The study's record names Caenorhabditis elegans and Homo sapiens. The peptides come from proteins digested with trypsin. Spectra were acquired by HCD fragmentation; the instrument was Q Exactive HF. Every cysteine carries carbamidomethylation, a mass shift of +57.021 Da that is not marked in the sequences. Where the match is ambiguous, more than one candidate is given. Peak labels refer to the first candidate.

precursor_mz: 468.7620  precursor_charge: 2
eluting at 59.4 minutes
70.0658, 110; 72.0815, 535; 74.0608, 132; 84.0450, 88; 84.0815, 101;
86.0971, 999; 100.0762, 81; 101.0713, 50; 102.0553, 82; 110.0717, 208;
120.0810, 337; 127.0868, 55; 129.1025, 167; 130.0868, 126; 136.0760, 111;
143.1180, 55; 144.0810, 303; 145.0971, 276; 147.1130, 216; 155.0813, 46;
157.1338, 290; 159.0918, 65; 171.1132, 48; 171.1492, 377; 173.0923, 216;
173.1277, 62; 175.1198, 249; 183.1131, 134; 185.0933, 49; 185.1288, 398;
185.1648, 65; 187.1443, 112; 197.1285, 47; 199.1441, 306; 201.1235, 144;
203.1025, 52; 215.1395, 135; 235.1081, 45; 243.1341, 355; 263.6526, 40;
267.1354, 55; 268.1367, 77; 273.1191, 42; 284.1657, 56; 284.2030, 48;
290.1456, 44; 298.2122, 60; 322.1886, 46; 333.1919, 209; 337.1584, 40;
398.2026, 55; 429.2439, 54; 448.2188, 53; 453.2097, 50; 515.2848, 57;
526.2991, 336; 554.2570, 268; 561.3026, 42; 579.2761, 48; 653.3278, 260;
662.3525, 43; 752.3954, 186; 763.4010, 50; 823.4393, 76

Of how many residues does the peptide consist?
Length: 8 residues.

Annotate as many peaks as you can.
175.12 [y1+], 290.15 [y2+], 453.21 [y3+], 554.26 [y4+], 653.33 [y5+], 752.40 [y6+], 823.44 [y7+], 185.13 [b2+], 273.12 [y2-NH3+], 157.13 [a2+], 72.08 [imm(V)], 74.06 [imm(T)], 86.10 [imm(L/I)], 136.08 [imm(Y)]

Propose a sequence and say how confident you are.
* LAVVTYDR	firm

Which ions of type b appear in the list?
b2.